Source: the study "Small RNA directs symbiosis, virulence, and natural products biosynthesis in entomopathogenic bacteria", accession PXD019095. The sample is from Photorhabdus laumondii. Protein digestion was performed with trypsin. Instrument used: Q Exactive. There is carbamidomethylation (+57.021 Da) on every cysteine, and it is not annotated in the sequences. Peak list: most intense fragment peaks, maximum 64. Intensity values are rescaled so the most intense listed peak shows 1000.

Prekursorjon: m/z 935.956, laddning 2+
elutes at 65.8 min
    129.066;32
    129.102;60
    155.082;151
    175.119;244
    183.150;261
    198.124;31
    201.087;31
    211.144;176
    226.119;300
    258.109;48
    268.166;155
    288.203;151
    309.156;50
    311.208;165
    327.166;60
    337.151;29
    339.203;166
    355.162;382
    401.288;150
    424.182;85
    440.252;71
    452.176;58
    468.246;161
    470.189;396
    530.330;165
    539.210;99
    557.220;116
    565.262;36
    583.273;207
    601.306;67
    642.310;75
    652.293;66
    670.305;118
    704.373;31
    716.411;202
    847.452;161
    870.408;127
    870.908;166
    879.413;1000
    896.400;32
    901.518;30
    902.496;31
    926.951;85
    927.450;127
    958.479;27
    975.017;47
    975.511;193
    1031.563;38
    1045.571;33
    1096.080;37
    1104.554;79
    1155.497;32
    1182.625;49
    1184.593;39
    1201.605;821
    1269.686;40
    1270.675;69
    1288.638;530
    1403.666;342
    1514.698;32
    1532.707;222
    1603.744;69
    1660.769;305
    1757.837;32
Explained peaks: internal GA = 129.066; internal PG = 155.082; y(1) = 175.119; a(2) = 183.150; internal AE = 201.087; b(2) = 211.144; internal PGA = 226.119; internal EQ = 258.109; b(3) = 268.166; y(2) = 288.203; a(4) = 311.208; internal PEQ-H2O = 337.151; b(4) = 339.203; internal PEQ = 355.162; y(3) = 401.288; a(5) = 440.252; b(5) = 468.246; internal PGAED = 470.189; y(4) = 530.330; internal PGAEDS = 557.220; b(6)-H2O = 565.262; b(6) = 583.273; y(9)^2 = 601.306; a(7) = 642.310; b(7)-H2O = 652.293; b(7) = 670.305; y(5) = 716.411; y(6) = 847.452; y(15)-H2O^2 = 870.408; y(15)-NH3^2 = 870.908; y(15)^2 = 879.413; b(9) = 896.400; prec-H2O^2 = 926.951; prec-NH3^2 = 927.450; y(7)-NH3 = 958.479; y(7) = 975.511; y(8) = 1104.554; b(11) = 1155.497; y(9) = 1201.605; y(10) = 1288.638; y(11) = 1403.666; y(12)-H2O = 1514.698; y(12) = 1532.707; y(13) = 1603.744; y(14) = 1660.769
Assignment: LPGAEDSPEQMWEILR
Probability correct: 99%
Chemical formula: C82H127N21O27S
Calculated monoisotopic mass: 1869.8931 Da
Bond coverage: 15 of 15
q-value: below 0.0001
Protein's organism: Photorhabdus laumondii